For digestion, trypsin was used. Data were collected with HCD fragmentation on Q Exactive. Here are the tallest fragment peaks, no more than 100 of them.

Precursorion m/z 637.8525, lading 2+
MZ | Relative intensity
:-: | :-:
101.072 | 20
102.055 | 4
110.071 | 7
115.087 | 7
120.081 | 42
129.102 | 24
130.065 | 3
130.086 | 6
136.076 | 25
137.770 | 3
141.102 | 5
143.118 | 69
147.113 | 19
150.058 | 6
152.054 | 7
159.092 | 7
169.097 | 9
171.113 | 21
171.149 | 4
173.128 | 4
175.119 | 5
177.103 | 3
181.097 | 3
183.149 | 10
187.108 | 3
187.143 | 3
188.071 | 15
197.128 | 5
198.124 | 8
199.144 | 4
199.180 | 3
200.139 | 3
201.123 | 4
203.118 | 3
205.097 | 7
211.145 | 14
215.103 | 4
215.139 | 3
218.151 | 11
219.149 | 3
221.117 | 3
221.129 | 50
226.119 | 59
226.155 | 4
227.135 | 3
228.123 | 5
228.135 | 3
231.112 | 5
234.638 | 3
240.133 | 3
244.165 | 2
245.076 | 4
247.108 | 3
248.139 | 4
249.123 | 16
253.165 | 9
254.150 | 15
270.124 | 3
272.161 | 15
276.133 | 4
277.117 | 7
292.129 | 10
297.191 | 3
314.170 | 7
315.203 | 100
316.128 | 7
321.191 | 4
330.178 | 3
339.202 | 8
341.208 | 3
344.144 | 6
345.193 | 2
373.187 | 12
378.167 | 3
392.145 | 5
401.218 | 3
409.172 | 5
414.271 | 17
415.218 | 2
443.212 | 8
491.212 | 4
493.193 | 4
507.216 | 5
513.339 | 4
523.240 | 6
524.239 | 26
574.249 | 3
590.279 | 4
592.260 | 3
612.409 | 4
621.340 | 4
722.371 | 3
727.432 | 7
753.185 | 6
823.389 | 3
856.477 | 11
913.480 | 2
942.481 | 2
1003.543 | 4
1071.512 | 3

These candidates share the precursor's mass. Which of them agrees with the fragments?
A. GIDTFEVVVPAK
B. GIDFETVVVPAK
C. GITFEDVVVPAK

C

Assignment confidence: almost certain, 99%
Matched peaks:
102.055: imm(E)
120.081: imm(F)
129.102: y1-H2O
130.086: y1-NH3
143.118: a2
147.113: y1
171.113: b2
200.139: y2-H2O
201.123: y2-NH3
218.151: y2
244.165: a3
254.150: b3-H2O
272.161: b3
297.191: y3-H2O
314.170: internal DVV
315.203: y3
344.144: internal EDV
378.167: internal TFE
392.145: internal FED
401.218: b4-H2O
414.271: y4
443.212: internal EDVV
491.212: internal FEDV
493.193: internal TFED
513.339: y5
612.409: y6
727.432: y7
856.477: y8
1003.543: y9